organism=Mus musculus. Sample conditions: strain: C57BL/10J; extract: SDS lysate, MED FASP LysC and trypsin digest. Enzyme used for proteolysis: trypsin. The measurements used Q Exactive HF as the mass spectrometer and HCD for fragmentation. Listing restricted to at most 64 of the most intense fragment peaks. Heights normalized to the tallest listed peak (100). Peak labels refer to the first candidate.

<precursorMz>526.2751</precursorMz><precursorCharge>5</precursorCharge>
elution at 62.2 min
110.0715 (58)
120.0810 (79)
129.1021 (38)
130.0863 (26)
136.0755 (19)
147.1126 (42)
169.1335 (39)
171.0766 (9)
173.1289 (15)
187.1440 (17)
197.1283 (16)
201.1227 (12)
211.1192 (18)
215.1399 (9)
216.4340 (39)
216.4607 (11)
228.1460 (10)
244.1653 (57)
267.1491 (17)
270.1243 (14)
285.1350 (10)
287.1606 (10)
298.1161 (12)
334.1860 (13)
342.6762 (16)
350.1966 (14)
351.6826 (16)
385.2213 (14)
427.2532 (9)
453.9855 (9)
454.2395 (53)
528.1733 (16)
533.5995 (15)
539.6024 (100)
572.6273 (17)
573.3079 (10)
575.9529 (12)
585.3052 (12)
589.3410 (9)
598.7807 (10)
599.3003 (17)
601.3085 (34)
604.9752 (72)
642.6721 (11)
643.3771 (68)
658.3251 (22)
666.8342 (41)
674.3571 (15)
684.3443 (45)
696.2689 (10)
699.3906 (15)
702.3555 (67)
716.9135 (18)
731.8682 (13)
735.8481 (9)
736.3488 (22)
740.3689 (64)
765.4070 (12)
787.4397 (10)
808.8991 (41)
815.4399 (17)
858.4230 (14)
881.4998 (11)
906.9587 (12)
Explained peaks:
110.0715,imm(H)
120.0810,imm(F)
129.1021,y1-H2O
130.0863,y1-NH3
136.0755,imm(Y)
147.1126,y1
169.1335,internal PV-CO
187.1440,internal TL-CO
197.1283,internal PV
201.1227,y2-NH3
211.1192,b2-NH3
215.1399,internal TL
228.1460,b2
285.1350,internal HF
334.1860,internal PVH
342.6762,b6-H2O++
351.6826,b6++
385.2213,y4-H2O
454.2395,b4
539.6024,y14+++
572.6273,y15+++
585.3052,y11++
601.3085,b5
604.9752,y16+++
642.6721,y17+++
658.3251,y12-NH3++
666.8342,y12++
674.3571,a6
684.3443,b6-H2O
702.3555,b6
740.3689,y13++
787.4397,a7
808.8991,y14++
815.4399,b7
906.9587,y16++
Interpretation: ARPEFTLPVHFYGRVEHTSQGAK
Confidence: almost certain
Mods: none | Chemical formula: C119H179N35O33 | Calculated mass: 2626.3405 Da | Precursor error: -0.5 ppm | Intensity explained: 69% | Backbone bonds with an ion: 11 of 22 | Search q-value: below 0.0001